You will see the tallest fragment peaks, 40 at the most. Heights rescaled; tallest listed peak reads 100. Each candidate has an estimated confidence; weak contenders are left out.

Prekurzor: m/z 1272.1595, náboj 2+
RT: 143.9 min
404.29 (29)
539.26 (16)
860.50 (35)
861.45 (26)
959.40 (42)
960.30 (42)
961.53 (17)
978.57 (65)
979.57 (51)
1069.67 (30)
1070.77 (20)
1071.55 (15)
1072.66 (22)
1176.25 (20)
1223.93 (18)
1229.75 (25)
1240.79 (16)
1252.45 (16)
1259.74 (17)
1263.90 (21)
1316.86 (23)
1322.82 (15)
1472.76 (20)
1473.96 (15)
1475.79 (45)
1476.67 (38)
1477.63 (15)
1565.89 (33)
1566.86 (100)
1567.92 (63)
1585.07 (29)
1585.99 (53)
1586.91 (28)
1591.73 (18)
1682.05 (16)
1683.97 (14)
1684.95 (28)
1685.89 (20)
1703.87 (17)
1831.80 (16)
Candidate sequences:
1) (+304.21)-FSPNLDSYGWLVSGGQSGLVR (fairly confident, 90%)
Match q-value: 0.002 | From protein: General transcription factor 3C polypeptide 2 (GTF3C2, Q8WUA4) | Precursor neutral mass: 2542.304 Da | Residues whose order the peaks leave open: F1-S2, P3-D6, S7-W10, S13-R21
Labelled peaks:
b11-H2O	1566.86
b6	978.57
b11-H2O+i	1567.92
b6+i	979.57
y10	959.40
y9	860.50
y15	1565.89
y11	1072.66
b2	539.26
y12-H2O	1240.79
b12	1683.97

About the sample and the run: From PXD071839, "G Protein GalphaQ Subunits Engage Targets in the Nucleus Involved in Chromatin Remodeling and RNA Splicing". Species of origin: Homo sapiens. Sample conditions: strain: HEK293A; material: cells; extract: streptavidin pulldown of biotinylated proteins; multiplexed conditions: Galphaq(Q209L)-TurboID, Galphaq(wild type)-TurboID, TurboID-CaaX control. Protein cleavage by trypsin. Spectra from Orbitrap Fusion, fragmentation method CID. The fragment scans are low resolution (about ±0.5 m/z).